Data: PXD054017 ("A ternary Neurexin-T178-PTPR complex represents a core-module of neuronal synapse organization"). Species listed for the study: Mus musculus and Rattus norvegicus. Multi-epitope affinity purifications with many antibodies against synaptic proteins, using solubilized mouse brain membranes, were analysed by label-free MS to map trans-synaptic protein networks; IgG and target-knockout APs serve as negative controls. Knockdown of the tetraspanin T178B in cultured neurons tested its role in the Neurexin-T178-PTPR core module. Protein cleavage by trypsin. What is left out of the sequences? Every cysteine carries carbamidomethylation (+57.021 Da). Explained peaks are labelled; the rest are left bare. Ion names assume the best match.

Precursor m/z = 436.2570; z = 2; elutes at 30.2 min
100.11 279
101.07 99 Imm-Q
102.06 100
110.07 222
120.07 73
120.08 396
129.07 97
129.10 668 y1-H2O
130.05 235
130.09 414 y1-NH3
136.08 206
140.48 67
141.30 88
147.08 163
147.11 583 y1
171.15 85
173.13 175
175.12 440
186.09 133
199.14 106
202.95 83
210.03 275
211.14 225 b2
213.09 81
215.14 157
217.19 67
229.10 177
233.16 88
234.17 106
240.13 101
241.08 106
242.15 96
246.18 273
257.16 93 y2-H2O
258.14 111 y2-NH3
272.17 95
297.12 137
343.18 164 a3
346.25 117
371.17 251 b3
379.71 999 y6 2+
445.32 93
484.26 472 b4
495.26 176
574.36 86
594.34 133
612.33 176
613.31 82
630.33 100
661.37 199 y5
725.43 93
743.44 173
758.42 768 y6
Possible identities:
* IPCLLQK	90%
Mass error: -0.3 ppm
Bonds covered: 5 of 6
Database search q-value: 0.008
Source protein: Similar to LRRGT00152 (Predicted) (RGD1560705_predicted, A6HU16)
Neutral mass: 870.499 Da
Order taken from the database: L5-Q6